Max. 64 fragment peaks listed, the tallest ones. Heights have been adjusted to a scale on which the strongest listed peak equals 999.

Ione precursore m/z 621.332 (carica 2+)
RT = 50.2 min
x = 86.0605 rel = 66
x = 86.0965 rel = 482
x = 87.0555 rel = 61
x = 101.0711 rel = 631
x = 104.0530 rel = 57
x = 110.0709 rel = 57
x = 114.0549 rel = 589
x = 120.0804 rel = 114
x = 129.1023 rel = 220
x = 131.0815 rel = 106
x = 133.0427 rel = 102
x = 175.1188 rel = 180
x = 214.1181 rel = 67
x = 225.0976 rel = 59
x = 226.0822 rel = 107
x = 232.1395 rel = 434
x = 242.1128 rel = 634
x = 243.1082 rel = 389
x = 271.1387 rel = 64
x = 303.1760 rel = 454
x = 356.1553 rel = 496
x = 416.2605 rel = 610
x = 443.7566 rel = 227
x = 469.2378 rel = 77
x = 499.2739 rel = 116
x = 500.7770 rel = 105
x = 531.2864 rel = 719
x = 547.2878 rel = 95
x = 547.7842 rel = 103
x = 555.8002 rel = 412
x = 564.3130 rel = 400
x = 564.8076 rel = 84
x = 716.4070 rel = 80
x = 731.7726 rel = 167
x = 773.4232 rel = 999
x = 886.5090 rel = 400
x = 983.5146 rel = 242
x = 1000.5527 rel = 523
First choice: [Acetyl]-AQNLK[GG]DLAGR
P(correct): 0.99
Modified residues: acetylation on the N-terminus and a diglycine remnant of ubiquitin on K5
Formula: C51H88N18O18
Monoisotopic mass: 1240.6524 Da
Backbone bonds with an ion: 9 of 9
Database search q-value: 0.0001
Order taken from the database: none
Interpreted peaks:
* 773.4232 = y6
* 531.2864 = y5
* 242.1128 = b2
* 101.0711 = imm Q
* 416.2605 = y4
* 114.0549 = b1
* 1000.5527 = y8
* 356.1553 = b3
* 86.0965 = imm L/I
* 303.1760 = y3
* 232.1395 = y2
* 555.8002 = y9-H2O++
* 886.5090 = y7
* 243.1082 = internal QN
* 983.5146 = y8-NH3
* 443.7566 = y7++
* 175.1188 = y1
* 500.7770 = y8++
* 564.8076 = y9++
* 469.2378 = b4
* 214.1181 = a2
* 86.0605 = a1
* 87.0555 = imm N

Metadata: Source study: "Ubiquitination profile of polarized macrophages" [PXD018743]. Species: Mus musculus. Recorded for this sample: material: macrophages; treatment: vehicle (PBS); extract: K-ε-GG ubiquitin remnant peptide enrichment. Peptides were generated by digestion with trypsin. Fragmentation by HCD; spectra measured on Q Exactive.